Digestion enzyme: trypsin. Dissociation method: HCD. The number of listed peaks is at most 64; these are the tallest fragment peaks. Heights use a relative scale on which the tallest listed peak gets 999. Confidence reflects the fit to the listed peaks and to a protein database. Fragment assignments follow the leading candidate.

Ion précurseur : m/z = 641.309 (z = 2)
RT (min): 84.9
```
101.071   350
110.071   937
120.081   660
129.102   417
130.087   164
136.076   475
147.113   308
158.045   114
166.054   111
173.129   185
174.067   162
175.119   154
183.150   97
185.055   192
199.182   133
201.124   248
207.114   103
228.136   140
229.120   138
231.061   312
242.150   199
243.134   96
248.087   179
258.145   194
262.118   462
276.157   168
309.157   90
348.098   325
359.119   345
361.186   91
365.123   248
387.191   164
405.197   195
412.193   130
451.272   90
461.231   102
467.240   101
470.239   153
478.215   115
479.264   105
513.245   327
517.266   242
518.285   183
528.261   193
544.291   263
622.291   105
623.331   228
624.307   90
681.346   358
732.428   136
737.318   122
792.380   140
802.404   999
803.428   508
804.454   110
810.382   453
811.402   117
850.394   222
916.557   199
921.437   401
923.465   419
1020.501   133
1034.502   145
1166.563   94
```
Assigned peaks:
120.081,immonium F
262.118,b2
129.102,y1-H2O
921.437,y8
147.113,y1
850.394,y7
130.087,y1-NH3
1020.501,b9
737.318,y6
622.291,y5
361.186,b3
Best hit: FNVALDC[Carbamidomethyl]ISDK (99%)
Elemental formula: C55H88N14O19S
Calculated mass: 1280.6071 Da
Explained intensity: 20%
Backbone bonds with an ion: 7 of 10
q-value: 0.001
Neutral mass: 1280.603 Da
Residues the ladder does not order: F1-N2, C7-S9